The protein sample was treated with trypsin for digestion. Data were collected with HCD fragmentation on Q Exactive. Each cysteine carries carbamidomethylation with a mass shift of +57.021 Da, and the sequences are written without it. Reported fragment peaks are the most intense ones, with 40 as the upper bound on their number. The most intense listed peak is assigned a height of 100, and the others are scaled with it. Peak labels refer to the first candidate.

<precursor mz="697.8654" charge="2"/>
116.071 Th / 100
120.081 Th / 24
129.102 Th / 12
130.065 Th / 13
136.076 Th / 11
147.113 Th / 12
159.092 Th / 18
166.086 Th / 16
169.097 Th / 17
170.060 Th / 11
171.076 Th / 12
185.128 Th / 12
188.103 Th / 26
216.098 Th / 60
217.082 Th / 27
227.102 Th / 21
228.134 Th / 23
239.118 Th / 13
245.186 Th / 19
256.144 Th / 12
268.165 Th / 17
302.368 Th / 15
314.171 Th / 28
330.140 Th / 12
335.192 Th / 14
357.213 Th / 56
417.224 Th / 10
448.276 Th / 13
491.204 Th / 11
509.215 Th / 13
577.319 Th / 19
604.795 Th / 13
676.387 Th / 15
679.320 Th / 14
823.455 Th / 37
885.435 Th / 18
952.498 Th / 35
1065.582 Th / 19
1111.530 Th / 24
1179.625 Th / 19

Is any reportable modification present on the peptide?
No, nothing to report.

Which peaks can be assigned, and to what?
147.113 y1+ +K
335.192 y3+ +TS
448.276 y4+ +L
577.319 y5+ +E
676.387 y6+ +V
823.455 y7+ +F
952.498 y8+ +E
1065.582 y9+ +L
1179.625 y10+ +N
216.098 b2+ +NT
330.140 b3+ +N
129.102 y1-H2O+
188.103 a2+
120.081 immonium F

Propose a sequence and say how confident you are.
NTNLEFVELTSK - 99%